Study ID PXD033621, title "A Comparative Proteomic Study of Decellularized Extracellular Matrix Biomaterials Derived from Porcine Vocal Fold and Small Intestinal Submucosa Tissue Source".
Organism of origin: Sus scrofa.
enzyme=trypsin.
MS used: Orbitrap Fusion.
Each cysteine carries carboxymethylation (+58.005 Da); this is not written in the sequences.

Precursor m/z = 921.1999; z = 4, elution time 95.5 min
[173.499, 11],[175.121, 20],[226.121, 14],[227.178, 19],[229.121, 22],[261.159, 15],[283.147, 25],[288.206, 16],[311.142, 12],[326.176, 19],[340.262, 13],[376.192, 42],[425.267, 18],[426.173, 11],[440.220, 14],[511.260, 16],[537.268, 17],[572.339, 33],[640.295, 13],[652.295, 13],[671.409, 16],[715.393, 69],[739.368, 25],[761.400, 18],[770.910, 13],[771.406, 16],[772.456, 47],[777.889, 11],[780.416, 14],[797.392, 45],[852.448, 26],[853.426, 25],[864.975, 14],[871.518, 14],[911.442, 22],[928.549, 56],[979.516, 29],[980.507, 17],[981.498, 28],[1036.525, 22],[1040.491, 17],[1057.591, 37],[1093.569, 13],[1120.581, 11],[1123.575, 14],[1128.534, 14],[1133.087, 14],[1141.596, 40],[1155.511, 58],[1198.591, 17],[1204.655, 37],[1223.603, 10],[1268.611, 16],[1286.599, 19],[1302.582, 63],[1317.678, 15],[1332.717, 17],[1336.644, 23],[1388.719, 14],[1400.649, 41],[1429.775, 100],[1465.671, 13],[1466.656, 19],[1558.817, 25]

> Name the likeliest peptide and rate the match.
GM(+15.99)NALHVLEM(+15.99)SANPLDNNGIEPGAFEGVTVFHIR (99%)

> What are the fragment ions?
y1 (175.12), y2 (288.21), y3 (425.27), y4 (572.34), y5 (671.41), y6 (772.46), y7 (871.52), y8 (928.55), y9 (1057.59), y10 (1204.66), y12 (1332.72), y13 (1429.78), y13²⁺ (715.39), y14 (1558.82), y16²⁺ (864.98), y19²⁺ (1036.53), y21²⁺ (1141.60), y21³⁺ (761.40), b6 (640.30), b7 (739.37), b8 (852.45), b9 (981.50), b10 (1128.53), b12 (1286.60), b13 (1400.65), y14-H2O²⁺ (770.91), y14-NH3²⁺ (771.41), y21-NH3²⁺ (1133.09), b13-CH4SO (1336.64), b15-NH3²⁺ (797.39), int. PGA (226.12), int. PLD (326.18), int. NPLD (440.22)
Likely interfering peptide: IDFYFDENPYFENK [z=2] - b2 (229.12), y2 (261.16), b3 (376.19), y7 (911.44), y9 (1155.51), y10 (1302.58)